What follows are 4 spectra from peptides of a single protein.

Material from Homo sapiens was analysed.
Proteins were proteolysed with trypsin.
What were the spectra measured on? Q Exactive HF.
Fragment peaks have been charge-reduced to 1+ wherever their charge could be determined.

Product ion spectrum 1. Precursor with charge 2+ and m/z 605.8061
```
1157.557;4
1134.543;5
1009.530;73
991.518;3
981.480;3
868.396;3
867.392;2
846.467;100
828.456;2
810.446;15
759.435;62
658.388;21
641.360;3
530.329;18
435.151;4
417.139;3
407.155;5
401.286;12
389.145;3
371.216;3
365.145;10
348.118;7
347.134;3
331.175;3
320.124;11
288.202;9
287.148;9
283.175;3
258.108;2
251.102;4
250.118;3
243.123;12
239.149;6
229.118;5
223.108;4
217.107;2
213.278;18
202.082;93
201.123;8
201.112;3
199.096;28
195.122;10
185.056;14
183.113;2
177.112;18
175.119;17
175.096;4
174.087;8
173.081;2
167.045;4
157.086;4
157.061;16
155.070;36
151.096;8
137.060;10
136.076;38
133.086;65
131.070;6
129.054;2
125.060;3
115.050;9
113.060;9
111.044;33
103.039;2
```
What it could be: {"SNYSTQELLR": "almost certain, 99%"}
Fragment matches: 136.08 -> imm Y, 174.09 -> a2, 175.12 -> y1, 185.06 -> b2-NH3, 202.08 -> b2, 223.11 -> internal YS-CO, 251.10 -> internal YS, 258.11 -> internal QE, 288.20 -> y2, 347.13 -> b3-H2O, 348.12 -> b3-NH3, 365.15 -> b3, 371.22 -> y6-H2O++, 401.29 -> y3, 435.15 -> b4-NH3, 530.33 -> y4, 641.36 -> y5-NH3, 658.39 -> y5, 759.44 -> y6, 828.46 -> y7-H2O, 846.47 -> y7, 991.52 -> y8-H2O, 1009.53 -> y8

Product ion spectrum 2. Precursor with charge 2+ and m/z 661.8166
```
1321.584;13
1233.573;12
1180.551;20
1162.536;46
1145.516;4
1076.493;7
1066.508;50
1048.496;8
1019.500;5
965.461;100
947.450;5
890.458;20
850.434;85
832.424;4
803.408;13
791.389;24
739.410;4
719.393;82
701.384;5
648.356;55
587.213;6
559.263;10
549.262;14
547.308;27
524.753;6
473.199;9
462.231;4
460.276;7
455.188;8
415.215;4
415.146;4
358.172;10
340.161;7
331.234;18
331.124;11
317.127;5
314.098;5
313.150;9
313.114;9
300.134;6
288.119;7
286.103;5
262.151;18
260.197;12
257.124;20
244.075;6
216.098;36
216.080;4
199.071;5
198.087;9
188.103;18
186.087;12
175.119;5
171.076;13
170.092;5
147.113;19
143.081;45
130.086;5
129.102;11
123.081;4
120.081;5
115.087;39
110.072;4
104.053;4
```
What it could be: {"AANTDMATSEALK": "almost certain, 99%"}
Fragment matches: 104.05 -> imm M, 115.09 -> a2, 129.10 -> y1-H2O, 130.09 -> y1-NH3, 143.08 -> b2, 147.11 -> y1, 186.09 -> internal AN, 188.10 -> internal NT-CO, 198.09 -> internal NT-H2O, 216.10 -> internal NT, 257.12 -> b3, 260.20 -> y2, 288.12 -> internal SEA, 313.11 -> internal NTD-H2O, 331.12 -> internal NTD, 331.23 -> y3, 340.16 -> b4-H2O, 358.17 -> b4, 455.19 -> b5-H2O, 460.28 -> y4, 473.20 -> b5, 524.75 -> y10-H2O++, 547.31 -> y5, 587.21 -> b6-NH3, 648.36 -> y6, 701.38 -> y7-H2O, 719.39 -> y7, 832.42 -> y8-H2O, 850.43 -> y8, 947.45 -> y9-H2O, 965.46 -> y9, 1048.50 -> y10-H2O, 1066.51 -> y10, 1162.54 -> y11-H2O, 1180.55 -> y11, 1233.57 -> y12-H2O

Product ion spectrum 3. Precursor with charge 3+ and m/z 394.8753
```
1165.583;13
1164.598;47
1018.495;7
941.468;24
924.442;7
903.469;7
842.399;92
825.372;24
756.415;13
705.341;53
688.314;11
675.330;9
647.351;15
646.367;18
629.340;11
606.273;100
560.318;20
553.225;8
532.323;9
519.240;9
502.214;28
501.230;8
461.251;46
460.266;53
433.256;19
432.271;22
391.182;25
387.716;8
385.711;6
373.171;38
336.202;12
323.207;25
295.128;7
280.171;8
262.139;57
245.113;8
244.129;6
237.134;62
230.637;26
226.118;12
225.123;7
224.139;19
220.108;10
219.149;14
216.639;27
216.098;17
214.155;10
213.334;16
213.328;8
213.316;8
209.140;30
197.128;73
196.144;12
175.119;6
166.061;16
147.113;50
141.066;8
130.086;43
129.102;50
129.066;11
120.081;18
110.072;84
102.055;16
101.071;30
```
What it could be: {"QLVHVSQEDK": "almost certain, 99%"}
Fragment matches: 101.07 -> a1, 102.06 -> imm E, 110.07 -> imm H, 129.10 -> y1-H2O, 130.09 -> y1-NH3, 147.11 -> y1, 209.14 -> internal VH-CO, 214.16 -> a2, 216.10 -> internal SQ, 224.14 -> b2-H2O, 225.12 -> b2-NH3, 230.64 -> b4-H2O++, 237.13 -> internal VH, 244.13 -> y2-H2O, 245.11 -> y2-NH3, 262.14 -> y2, 280.17 -> b5-H2O++, 295.13 -> y5-NH3++, 323.21 -> b3-H2O, 336.20 -> internal VHV, 373.17 -> y3-H2O, 387.72 -> b7-H2O++, 391.18 -> y3, 460.27 -> b4-H2O, 501.23 -> y4-H2O, 502.21 -> y4-NH3, 519.24 -> y4, 560.32 -> b5-NH3, 606.27 -> y5, 646.37 -> b6-H2O, 647.35 -> b6-NH3, 688.31 -> y6-NH3, 705.34 -> y6, 825.37 -> y7-NH3, 842.40 -> y7, 903.47 -> b8-H2O, 924.44 -> y8-NH3, 941.47 -> y8, 1018.50 -> b9-H2O

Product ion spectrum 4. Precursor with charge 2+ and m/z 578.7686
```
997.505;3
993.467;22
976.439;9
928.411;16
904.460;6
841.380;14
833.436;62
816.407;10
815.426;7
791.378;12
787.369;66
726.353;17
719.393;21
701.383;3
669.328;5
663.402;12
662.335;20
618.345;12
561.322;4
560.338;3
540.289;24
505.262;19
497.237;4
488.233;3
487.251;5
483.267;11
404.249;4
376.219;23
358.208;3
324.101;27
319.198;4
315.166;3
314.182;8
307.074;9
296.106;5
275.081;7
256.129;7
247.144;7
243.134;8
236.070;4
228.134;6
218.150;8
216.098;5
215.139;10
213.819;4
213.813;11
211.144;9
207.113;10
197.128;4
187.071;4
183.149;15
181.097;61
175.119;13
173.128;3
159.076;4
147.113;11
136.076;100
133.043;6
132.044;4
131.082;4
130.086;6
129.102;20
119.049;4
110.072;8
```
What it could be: {"YC(+57.02)NTIEGTAK": "almost certain, 99%"}
Fragment matches: 129.10 -> y1-H2O, 130.09 -> y1-NH3, 131.08 -> internal GT-CO, 133.04 -> imm C(cam), 136.08 -> imm Y, 147.11 -> y1, 159.08 -> internal GT, 187.07 -> internal EG, 197.13 -> internal TI-H2O, 215.14 -> internal TI, 216.10 -> internal NT, 218.15 -> y2, 243.13 -> internal IE, 275.08 -> internal C(+57.02)N, 296.11 -> a2, 319.20 -> y3, 324.10 -> b2, 358.21 -> y4-H2O, 376.22 -> y4, 487.25 -> y5-H2O, 488.23 -> y5-NH3, 497.24 -> y9++, 505.26 -> y5, 618.35 -> y6, 701.38 -> y7-H2O, 719.39 -> y7, 815.43 -> y8-H2O, 816.41 -> y8-NH3, 833.44 -> y8, 976.44 -> y9-NH3, 993.47 -> y9

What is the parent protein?
Dynamin-1-like protein (DNM1L, O00429).

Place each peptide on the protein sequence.
QLVHVSQEDK (66-75), AANTDMATSEALK (186-198), YCNTIEGTAK (344-353), SNYSTQELLR (447-456).

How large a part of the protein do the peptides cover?
The peptides cover 43 of the 736 residues, i.e. 6%.